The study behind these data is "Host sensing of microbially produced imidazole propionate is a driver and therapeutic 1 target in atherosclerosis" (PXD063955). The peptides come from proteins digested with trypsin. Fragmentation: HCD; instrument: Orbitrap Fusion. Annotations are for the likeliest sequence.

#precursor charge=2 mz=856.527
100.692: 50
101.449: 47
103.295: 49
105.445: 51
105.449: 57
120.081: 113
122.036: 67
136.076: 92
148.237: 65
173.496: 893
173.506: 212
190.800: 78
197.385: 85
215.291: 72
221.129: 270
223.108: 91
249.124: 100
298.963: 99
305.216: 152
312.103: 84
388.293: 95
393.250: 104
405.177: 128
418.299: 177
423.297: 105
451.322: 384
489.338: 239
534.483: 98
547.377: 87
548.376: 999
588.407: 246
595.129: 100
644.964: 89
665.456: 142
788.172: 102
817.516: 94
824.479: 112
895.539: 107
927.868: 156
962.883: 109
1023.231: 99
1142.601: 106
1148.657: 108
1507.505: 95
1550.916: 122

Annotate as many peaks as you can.
y1	451.322
y3	665.456
y5	895.539
b1	418.299
b2	489.338
b3	588.407
b6	817.516
b9	1148.657
y2-17	547.377
cleaved tag	305.216

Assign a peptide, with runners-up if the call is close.
(tmtpro)-LAVASATETLK(tmtpro)
Chance of being right: 99%

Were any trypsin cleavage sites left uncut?
There are none.

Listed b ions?
b1, b2, b3, b6 and b9.

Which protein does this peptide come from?
DnaJ heat shock protein family (Hsp40) member C13 (Dnajc13, D4AFX7), residues 1626 to 1636.

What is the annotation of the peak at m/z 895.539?
The ion y5 gives the peak at m/z 895.539; it corresponds to the last 5 residues (TETLK), charge 1+.